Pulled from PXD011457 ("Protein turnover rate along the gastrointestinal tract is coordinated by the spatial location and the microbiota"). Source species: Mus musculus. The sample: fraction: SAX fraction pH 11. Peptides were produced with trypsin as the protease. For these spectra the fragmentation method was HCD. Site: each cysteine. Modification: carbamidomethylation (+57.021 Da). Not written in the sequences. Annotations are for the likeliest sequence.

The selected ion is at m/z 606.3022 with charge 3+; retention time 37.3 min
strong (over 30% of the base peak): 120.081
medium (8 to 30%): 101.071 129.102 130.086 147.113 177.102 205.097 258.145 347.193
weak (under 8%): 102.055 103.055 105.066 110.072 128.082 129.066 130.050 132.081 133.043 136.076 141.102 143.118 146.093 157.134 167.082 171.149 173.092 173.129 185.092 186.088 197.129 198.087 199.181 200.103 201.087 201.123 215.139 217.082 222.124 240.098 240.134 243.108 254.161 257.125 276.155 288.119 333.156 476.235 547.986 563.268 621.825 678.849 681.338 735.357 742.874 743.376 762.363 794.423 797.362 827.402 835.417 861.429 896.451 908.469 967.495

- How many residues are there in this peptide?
  The peptide has 16 residues.

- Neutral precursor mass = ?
  The calculation (m/z − 1.00728) × 3 returns 1815.885 Da.

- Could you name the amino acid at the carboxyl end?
  K = lysine.

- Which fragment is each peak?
  147.113 y1 +K | 276.155 y2 +E | 347.193 y3 +A | 476.235 y4 +E | 563.268 y5 +S | 762.363 y7 +AQ | 861.429 y8 +V | 621.825 y11²⁺ +PRQ | 678.849 y12²⁺ +N | 742.874 y13²⁺ +Q | 835.417 y15²⁺ +GQ | 205.097 b2 +FG | 333.156 b3 +Q | 129.102 y1-H2O | 130.086 y1-NH3 | 258.145 y2-H2O | 177.102 a2 | 173.092 int. EA-CO | 186.088 int. GQ | 200.103 int. AQ | 201.087 int. EA | 217.082 int. SE | 243.108 int. QN | 254.161 int. PR | 257.125 int. QQ | 288.119 int. SEA | 101.071 Imm-Q | 102.055 Imm-E | 120.081 Imm-F | 743.376 y13²⁺ isotope

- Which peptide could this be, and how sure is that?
  #1 FGQQNPRQVAQSEAEK - very high

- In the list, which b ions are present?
  b2 and b3.

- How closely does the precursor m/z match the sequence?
  theoretical_mz=606.3027; error=-0.9 ppm.